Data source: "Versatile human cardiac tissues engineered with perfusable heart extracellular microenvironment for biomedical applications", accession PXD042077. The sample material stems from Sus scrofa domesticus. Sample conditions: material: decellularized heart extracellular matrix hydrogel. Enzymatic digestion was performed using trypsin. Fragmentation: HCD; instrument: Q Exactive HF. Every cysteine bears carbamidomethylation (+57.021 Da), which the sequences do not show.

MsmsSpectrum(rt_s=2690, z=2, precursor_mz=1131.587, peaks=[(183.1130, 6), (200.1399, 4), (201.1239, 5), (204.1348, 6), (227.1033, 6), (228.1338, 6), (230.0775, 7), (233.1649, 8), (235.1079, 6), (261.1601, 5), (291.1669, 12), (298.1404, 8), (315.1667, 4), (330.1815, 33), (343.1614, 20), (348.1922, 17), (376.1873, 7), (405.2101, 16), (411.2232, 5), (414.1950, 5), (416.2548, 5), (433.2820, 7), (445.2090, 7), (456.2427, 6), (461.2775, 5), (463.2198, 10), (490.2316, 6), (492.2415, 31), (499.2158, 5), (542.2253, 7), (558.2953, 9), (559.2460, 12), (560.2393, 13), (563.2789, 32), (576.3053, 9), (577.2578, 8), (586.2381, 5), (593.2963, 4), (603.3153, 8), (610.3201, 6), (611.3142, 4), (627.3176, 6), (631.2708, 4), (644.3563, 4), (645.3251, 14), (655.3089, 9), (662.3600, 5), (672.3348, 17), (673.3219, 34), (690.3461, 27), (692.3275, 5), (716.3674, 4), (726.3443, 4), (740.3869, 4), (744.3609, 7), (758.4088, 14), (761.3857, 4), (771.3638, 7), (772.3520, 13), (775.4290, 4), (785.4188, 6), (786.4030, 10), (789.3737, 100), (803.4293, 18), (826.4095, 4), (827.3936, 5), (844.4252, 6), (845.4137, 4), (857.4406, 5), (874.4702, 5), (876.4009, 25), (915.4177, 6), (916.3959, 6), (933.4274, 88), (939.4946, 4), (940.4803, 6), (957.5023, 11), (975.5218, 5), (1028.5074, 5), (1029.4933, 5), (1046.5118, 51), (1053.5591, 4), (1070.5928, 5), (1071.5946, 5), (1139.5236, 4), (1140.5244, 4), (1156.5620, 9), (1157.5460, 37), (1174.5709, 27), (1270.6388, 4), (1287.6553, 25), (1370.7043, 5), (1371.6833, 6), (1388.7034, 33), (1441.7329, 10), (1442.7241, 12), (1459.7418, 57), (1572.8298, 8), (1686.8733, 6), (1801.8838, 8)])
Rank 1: ISFIDNIATLQLGSPEASNSGK
How sure: secure, 99%
Modifications: none
Molecular formula: C98H160N26O35
Theoretical neutral mass: 2261.1539 Da
Share of listed intensity explained: 82%
Bond coverage: 19 of 21
Precursor neutral mass: 2261.159 Da
Order taken from the database: I1-S2, G21-K22
Labelled peaks: 183.1130 b2-H2O, 200.1399 internal NI-CO, 201.1239 b2, 204.1348 y2, 227.1033 internal PE, 228.1338 internal NI, 230.0775 internal DN, 233.1649 internal FI-CO, 235.1079 internal SF, 261.1601 internal FI, 291.1669 y3, 298.1404 internal PEA, 330.1815 b3-H2O, 343.1614 internal IDN, 348.1922 b3, 376.1873 internal FID, 405.2101 y4, 433.2820 a4, 456.2427 internal IDNI, 461.2775 b4, 463.2198 internal SFID, 490.2316 internal FIDN, 492.2415 y5, 499.2158 internal PEASN, 558.2953 b5-H2O, 563.2789 y6, 576.3053 b5, 672.3348 b6-H2O, 673.3219 b6-NH3, 690.3461 b6, 692.3275 y7, 771.3638 y8-H2O, 772.3520 y8-NH3, 785.4188 b7-H2O, 786.4030 b7-NH3, 789.3737 y8, 803.4293 b7, 857.4406 b8-NH3, 874.4702 b8, 876.4009 y9, 915.4177 y10-H2O, 916.3959 y10-NH3, 933.4274 y10, 957.5023 b9-H2O, 975.5218 b9, 1028.5074 y11-H2O, 1029.4933 y11-NH3, 1046.5118 y11, 1070.5928 b10-H2O, 1071.5946 b10-H2O isotope, 1156.5620 y12-H2O, 1157.5460 y12-NH3, 1174.5709 y12, 1270.6388 y13-NH3, 1287.6553 y13, 1370.7043 y14-H2O, 1371.6833 y14-NH3, 1388.7034 y14, 1441.7329 y15-H2O, 1442.7241 y15-NH3, 1459.7418 y15, 1572.8298 y16, 1686.8733 y17, 1801.8838 y18